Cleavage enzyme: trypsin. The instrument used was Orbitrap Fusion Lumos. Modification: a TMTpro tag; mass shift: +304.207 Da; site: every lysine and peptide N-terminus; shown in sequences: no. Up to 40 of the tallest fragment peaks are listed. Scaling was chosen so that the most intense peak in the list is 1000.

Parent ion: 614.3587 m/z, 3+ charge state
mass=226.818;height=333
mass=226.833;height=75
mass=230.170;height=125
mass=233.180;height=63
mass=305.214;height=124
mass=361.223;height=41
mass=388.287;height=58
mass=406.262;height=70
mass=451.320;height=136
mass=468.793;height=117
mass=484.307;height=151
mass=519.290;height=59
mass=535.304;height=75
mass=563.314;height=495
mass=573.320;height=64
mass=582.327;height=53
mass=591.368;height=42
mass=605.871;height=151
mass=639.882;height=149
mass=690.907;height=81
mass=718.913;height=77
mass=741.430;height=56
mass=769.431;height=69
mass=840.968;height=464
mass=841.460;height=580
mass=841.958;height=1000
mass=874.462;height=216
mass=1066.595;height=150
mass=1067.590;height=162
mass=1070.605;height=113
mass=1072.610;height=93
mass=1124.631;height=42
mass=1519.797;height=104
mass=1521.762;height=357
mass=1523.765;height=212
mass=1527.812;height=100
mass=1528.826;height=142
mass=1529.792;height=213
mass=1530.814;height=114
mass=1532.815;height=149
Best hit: TQ(deam)KPVDTTVSR
P(correct): 99%
Next best: -
Modifications: deamidation on Q2
Theoretical neutral mass: 1840.0551 Da
Precursor mass error: -0.5 ppm
Intensity explained: 19%
Bond coverage: 5 of 10
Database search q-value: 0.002
Species: Bdellovibrio bacteriovorus
Matched peaks:
305.214	intact tag
361.223	y3
406.262	b1
484.307	b3^2
535.304	b2
563.314	y5
639.882	b6^2
874.462	y8